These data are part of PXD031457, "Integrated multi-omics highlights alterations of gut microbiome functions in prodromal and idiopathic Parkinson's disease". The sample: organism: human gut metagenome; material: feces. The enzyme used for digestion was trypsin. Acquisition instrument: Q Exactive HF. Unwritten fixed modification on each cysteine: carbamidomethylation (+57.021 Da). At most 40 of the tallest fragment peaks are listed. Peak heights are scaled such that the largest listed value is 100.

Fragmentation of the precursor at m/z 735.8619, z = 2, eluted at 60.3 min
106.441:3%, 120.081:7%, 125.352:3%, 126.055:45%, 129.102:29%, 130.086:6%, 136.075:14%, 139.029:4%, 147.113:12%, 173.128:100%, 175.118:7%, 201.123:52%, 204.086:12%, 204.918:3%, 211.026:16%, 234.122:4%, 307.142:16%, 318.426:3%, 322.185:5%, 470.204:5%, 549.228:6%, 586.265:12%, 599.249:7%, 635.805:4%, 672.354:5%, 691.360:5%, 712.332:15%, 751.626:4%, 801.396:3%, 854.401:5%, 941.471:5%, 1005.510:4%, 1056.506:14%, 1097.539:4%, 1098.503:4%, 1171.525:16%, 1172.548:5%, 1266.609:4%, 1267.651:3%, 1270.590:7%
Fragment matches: {"147.113": "y1", "307.142": "y2", "470.204": "y3", "599.249": "y4", "712.332": "y5", "941.471": "y7", "1056.506": "y8", "1171.525": "y9", "586.265": "y9^2", "1270.590": "y10", "635.805": "y10^2", "201.123": "b2", "129.102": "y1-18", "130.086": "y1-17", "173.128": "a2", "136.075": "Y immonium"}
Candidate: SLVDDTKLEYCK
Reliability: high
Modifications: only the fixed ones
Chemical formula: C63H103N15O23S
Calculated mass: 1469.7072 Da
Precursor mass error: +1.4 ppm
Matched intensity: 66%
Measured neutral mass: 1469.709 Da
Order taken from the database: S1-L2, T6-K7